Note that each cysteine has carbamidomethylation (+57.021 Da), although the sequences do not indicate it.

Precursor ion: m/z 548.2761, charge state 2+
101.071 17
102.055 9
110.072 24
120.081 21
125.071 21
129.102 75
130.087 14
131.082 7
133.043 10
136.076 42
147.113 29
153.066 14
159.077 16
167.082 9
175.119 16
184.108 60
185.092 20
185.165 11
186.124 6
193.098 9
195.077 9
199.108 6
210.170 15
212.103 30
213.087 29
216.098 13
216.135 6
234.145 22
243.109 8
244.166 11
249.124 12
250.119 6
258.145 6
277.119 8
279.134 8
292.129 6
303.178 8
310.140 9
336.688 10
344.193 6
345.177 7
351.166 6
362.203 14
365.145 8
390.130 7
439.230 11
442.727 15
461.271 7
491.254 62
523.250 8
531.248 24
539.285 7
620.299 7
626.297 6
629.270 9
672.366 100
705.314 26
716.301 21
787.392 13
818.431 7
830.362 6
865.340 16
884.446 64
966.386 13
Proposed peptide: NPPDPNVQSK (almost certain)
PTMs: none; Elemental formula: C46H74N14O17; Calculated monoisotopic mass: 1094.5356 Da; Matched intensity: 59%; Bonds covered: 8 of 9; Source protein: PDZ and LIM domain protein 5-like isoform X1 (LOC116308055, A0A6P8J2Q6); Protein positions: 228-237; Specificity: one end was not made by the enzyme; Stretches of unproven order: P5-N6
Explained peaks:
Imm-Q 101.071
y1-H2O 129.102
y1-NH3 130.087
y1 147.113
a2 184.108
int PD-CO 185.092
b2-NH3 195.077
b2 212.103
int PD 213.087
int QS 216.098
y2-H2O 216.135
y2 234.145
b3-NH3 292.129
int PPD 310.140
y6 2+ 336.688
y3-H2O 344.193
y3-NH3 345.177
y3 362.203
int PNVQ 439.230
y8 2+ 442.727
y4 461.271
y9 2+ 491.254
int PDPNV 523.250
int PPDPNV 620.299
y6 672.366
y7 787.392
y8 884.446

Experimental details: Taxon: Actinia fragacea. Experimental condition: extract: SDT buffer protein extract, trypsin digest. enzyme=trypsin. The mass spectrometer used was Q Exactive HF, with HCD as the fragmentation method.